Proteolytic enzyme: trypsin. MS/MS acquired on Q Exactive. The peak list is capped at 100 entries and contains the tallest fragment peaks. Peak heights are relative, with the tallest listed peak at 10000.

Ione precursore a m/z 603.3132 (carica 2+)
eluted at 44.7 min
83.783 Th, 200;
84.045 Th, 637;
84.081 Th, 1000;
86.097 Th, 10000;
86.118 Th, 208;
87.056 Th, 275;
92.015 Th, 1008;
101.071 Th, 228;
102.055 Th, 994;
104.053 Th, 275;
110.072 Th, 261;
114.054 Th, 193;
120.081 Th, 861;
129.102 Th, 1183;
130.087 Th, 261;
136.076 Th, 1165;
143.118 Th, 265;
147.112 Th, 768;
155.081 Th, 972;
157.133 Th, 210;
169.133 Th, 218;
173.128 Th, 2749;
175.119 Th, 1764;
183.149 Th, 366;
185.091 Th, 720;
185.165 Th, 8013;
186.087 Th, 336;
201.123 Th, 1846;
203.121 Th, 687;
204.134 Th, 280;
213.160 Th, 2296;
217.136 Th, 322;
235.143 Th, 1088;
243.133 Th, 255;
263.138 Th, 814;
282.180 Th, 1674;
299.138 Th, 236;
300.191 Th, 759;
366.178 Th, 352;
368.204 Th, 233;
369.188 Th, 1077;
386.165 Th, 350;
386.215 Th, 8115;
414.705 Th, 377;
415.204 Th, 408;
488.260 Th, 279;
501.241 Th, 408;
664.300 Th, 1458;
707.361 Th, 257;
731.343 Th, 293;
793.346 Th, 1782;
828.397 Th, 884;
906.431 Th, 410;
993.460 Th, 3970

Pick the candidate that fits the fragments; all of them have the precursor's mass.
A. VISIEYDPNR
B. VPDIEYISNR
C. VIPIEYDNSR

Choose A, VISIEYDPNR. Matched ions (b and y): 9 for A, 1 for B and 3 for C.

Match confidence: 99%
Peak identities:
m/z 86.10: imm. L/I
m/z 386.22: y3+
m/z 185.17: a2+
m/z 993.46: y8+
m/z 173.13: internal-IS-CO
m/z 213.16: b2+
m/z 201.12: internal-IS
m/z 793.35: y6+
m/z 175.12: y1+
m/z 282.18: b3-H2O+
m/z 664.30: y5+
m/z 136.08: imm. Y
m/z 369.19: y3-NH3+
m/z 102.06: imm. E
m/z 300.19: b3+
m/z 84.05: imm. E-H2O
m/z 906.43: y7+
m/z 501.24: y4+
m/z 87.06: imm. N
m/z 243.13: internal-IE
m/z 368.20: y3-H2O+